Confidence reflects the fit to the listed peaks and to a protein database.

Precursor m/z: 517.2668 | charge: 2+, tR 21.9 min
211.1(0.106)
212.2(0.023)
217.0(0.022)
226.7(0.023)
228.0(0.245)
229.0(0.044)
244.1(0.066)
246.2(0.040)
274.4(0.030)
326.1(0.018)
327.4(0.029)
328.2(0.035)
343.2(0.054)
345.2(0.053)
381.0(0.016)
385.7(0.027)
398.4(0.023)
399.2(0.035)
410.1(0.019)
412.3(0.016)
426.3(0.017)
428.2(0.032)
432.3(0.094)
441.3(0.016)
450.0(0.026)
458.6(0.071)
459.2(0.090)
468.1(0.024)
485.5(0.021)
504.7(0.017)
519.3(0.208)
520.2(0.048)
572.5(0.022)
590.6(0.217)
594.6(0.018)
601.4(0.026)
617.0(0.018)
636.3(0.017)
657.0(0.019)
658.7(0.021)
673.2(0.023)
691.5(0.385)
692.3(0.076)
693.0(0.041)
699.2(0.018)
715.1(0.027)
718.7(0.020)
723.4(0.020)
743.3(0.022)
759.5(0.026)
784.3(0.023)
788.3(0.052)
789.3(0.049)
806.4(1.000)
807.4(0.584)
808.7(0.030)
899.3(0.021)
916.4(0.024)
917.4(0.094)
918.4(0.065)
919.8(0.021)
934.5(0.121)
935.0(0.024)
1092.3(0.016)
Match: VQDTASSVAR
ID confidence: secure, 99%
PTMs: none
Precursor mass error: -0.9 ppm
Bonds covered: 8 of 9
Observed mass: 1032.519 Da
Cleavage: one end was not made by the enzyme
Ion assignments: y8 = 806.4, y8 iso1 = 807.4, y7 = 691.5, b2 = 228.0, y6 = 590.6, y5 = 519.3, y9 = 934.5, b2-NH3 = 211.1, y4 = 432.3, y9-NH3 = 917.4, y9-H2O++ or y9-NH3++ = 459.2, y7 iso1 = 692.3, y9-NH3 iso1 = 918.4, b3 = 343.2, y3 = 345.2, y5 iso1 = 520.2, y2 = 246.2, y3-NH3 = 328.2, y9-H2O = 916.4, y6-H2O = 572.5

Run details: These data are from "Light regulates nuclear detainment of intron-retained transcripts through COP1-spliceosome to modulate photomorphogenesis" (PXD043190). In terms of species, the sample is from Arabidopsis thaliana. Experimental condition: genotype: DCS6 overexpression (YFP tag); treatment: immunoprecipitation bait DCS6 (YFP tag). Protein digestion was performed with trypsin. Peptides were fragmented with HCD and the spectra were recorded on Orbitrap Fusion. Low-resolution MS/MS; allow 0.5 m/z on fragment masses.